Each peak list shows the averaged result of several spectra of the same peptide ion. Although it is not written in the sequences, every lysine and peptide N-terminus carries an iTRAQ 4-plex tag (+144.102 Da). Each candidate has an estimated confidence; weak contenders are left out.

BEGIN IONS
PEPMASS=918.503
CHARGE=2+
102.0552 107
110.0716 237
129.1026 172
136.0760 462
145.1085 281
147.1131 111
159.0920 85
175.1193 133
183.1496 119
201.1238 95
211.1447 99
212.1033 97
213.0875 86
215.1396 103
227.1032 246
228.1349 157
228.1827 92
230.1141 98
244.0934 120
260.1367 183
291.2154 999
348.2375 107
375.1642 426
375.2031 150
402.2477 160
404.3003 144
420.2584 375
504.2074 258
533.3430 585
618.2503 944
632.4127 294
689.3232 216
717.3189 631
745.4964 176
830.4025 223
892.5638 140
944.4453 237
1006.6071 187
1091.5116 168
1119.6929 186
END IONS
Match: DDENVLNFLVLEK (almost certain)
Mods: only the fixed ones | Molecular formula: C77[13C]6H134N18[15N]2O26 | Intensity explained: 74% | Source protein: Aminopeptidase P (APP, A0A144A2H0) | Residues: 282-294 | Species: Plasmodium falciparum
Labelled peaks:
mz,ion
291.2154,y1 +K
420.2584,y2 +E
533.3430,y3 +L
632.4127,y4 +V
745.4964,y5 +L
892.5638,y6 +F
1006.6071,y7 +N
1119.6929,y8 +L
260.1367,b1 +D
375.1642,b2 +D
504.2074,b3 +E
618.2503,b4 +N
717.3189,b5 +V
830.4025,b6 +L
944.4453,b7 +N
1091.5116,b8 +F
402.2477,y2-18
689.3232,a5
228.1349,int. LN
244.0934,int. EN
375.2031,int. LNF
102.0552,imm(E)
145.1085,tag ion

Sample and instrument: Organism: Plasmodium falciparum. Fragment ions were generated by HCD.